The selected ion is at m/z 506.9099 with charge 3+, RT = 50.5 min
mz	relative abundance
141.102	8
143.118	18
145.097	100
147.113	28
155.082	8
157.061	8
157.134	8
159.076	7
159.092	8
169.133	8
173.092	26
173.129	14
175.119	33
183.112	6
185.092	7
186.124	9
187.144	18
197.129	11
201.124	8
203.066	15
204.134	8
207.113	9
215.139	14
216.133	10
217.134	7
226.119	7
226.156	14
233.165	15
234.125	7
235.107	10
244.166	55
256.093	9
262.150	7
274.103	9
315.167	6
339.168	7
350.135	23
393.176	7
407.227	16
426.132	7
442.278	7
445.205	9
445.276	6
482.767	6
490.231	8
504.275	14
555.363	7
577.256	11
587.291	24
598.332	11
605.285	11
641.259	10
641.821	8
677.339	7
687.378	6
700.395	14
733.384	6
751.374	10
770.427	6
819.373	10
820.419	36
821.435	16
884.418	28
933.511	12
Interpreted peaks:
mz,ion
147.113,y1
244.166,y2
407.227,y3
884.418,y7
173.092,b2
226.156,y2-H2O
733.384,y6-CH4SO
820.419,y7-CH4SO
155.082,b2-H2O
490.231,b9-H2O++
145.097,a2
256.093,int. ASD-H2O
274.103,int. ASD
350.135,int. SDF
426.132,int. M(+15.99)DY
Best candidate: TASDFISKM(+15.99)DYPK
Conf.: 90%
Alternatives: nothing close
Mods: oxidation on M9
Formula: C67H103N15O23S
Precursor error: +0.4 ppm
Intensity explained: 43%
Bond coverage: 5 of 12
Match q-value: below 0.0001
Protein: Gelsolin (GSN, Q28372)
Protein's organism: Equus caballus
Stretches of unproven order: T1-A2, S3-I6, S7-D10

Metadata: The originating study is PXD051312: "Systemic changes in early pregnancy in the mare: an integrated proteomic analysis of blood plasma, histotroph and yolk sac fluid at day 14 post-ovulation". Organism(s): Equus caballus. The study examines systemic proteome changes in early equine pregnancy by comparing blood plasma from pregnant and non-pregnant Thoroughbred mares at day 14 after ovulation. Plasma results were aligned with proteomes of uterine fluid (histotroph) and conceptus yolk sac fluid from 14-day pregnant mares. Protein cleavage by trypsin. Method used for fragmentation: HCD.